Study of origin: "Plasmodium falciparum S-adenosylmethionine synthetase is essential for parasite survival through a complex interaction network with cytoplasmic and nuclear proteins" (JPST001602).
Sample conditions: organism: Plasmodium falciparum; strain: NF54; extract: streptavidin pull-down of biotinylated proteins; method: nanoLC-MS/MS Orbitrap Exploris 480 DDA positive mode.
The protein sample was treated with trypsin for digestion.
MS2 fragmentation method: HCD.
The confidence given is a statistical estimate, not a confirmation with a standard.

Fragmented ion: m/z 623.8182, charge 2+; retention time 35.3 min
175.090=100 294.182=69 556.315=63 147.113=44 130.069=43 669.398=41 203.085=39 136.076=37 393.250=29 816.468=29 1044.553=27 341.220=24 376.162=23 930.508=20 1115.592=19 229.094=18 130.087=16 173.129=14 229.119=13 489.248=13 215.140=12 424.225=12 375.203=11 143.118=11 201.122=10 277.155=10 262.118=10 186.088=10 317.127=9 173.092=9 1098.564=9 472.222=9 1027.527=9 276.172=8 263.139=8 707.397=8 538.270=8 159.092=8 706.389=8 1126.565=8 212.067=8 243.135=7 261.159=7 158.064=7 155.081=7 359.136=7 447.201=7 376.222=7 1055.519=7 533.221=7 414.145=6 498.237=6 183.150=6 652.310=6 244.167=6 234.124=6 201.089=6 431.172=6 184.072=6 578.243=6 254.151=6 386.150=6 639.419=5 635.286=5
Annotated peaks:
147.113 y1+ +K
294.182 y2+ +F
393.250 y3+ +V
556.315 y4+ +Y
669.398 y5+ +I
816.468 y6+ +F
930.508 y7+ +N
1044.553 y8+ +N
1115.592 y9+ +A
203.085 b2+ +MA
317.127 b3+ +N
431.172 b4+ +N
578.243 b5+ +F
130.087 y1-NH3+
276.172 y2-H2O+
277.155 y2-NH3+
376.222 y3-NH3+
1027.527 y8-NH3+
1098.564 y9-NH3+
414.145 b4-NH3+
175.090 a2+
186.088 AN internal
229.094 NN internal
234.124 NF-CO internal
261.159 FI internal
262.118 NF internal
263.139 YV internal
375.203 NFI internal
376.162 NNF internal
424.225 FIY internal
447.201 ANNF internal
489.248 NNFI internal
538.270 NFIY internal
136.076 immonium Y
Likeliest peptide: MANNFIYVFK
Posterior probability: 99%
Chemical formula: C60H87N13O14S; Mass error: +0.2 ppm; Explained intensity: 72%; Backbone bonds with an ion: 9 of 9; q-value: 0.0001; Residues whose order the peaks leave open: none